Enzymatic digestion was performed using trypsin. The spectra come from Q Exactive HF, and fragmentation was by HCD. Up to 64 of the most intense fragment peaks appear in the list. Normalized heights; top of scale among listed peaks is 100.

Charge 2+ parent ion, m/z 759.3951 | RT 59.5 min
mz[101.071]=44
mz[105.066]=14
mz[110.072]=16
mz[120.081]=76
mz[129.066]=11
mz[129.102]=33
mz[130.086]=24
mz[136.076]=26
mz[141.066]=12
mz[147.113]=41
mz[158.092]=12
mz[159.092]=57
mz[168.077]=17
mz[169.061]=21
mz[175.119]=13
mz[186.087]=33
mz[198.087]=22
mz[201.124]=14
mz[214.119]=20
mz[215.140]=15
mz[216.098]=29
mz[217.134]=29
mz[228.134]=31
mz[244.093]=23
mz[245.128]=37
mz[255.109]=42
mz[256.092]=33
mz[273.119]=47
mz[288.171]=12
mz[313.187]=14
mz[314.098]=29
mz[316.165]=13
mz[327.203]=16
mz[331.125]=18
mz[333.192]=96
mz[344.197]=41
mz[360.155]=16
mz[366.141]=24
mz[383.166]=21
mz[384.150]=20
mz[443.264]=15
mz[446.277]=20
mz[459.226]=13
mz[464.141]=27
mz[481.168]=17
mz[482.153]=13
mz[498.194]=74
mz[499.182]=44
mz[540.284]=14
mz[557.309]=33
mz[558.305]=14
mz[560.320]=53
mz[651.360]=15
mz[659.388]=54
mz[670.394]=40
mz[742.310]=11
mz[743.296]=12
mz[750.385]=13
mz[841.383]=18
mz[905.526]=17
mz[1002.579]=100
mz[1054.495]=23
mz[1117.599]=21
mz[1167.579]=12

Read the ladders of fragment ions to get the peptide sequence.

Neutral precursor mass: 1516.776 Da, from m/z 759.3951 at charge 2+.

y ladder from the C-terminus, baseline water + proton = 19.018:
y1 147.113: +128.095 = K
y2 333.192: +186.079 = W
y3 446.277: +113.085 = L/I
y4 560.320: +114.043 = N
y5 659.388: +99.068 = V
y7 905.526: +246.138 = possibly F + V
y8 1002.579: +97.053 = P
y9 1117.599: +115.020 = D
How far from the last y ion to MH+? 400.18 = an unread stretch

b ions in order from the N-terminus, measured from a proton (1.007):
b2 186.087: +185.080 = possibly A + N, or G + Q
b3 273.119: +87.032 = S

From b 273.119, y 1117.599 and the neutral mass: 128.07 = Q

Reading, N- to C-terminus: <gap 185.080>SQDP<gap 246.138>VNLWK (unresolved stretches are given as masses). Leu and Ile weigh the same, so both are written L.

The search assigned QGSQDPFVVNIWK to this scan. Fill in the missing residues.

QG accounts for the 185.080 gap (calc. 185.080).
FV accounts for the 246.138 gap (calc. 246.137).
Total: 1516.767 Da calculated, 1516.776 Da from the precursor.

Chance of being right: 99%
Identified fragments: 147.113 y1, 333.192 y2, 446.277 y3, 560.320 y4, 659.388 y5, 905.526 y7, 1002.579 y8, 1117.599 y9, 186.087 b2, 273.119 b3, 129.102 y1-H2O, 130.086 y1-NH3, 316.165 y2-NH3, 168.077 b2-H2O, 169.061 b2-NH3, 255.109 b3-H2O, 256.092 b3-NH3, 383.166 b4-H2O, 384.150 b4-NH3, 498.194 b5-H2O, 499.182 b5-NH3, 742.310 b7-H2O, 743.296 b7-NH3, 841.383 b8-H2O, 1054.495 b10-H2O, 1167.579 b11-H2O, 101.071 a1, 158.092 a2, 750.385 p-H2O++, 198.087 SQ-H2O internal, 214.119 VN internal, 216.098 SQ internal, 217.134 PF-CO internal, 228.134 NI internal, 244.093 QD internal, 245.128 PF internal, 313.187 VVN internal, 327.203 VNI internal, 331.125 SQD internal, 344.197 PFV internal, 360.155 DPF internal, 443.264 PFVV internal, 459.226 DPFV internal, 557.309 PFVVN internal, 670.394 PFVVNI internal, 120.081 F immonium, 159.092 W immonium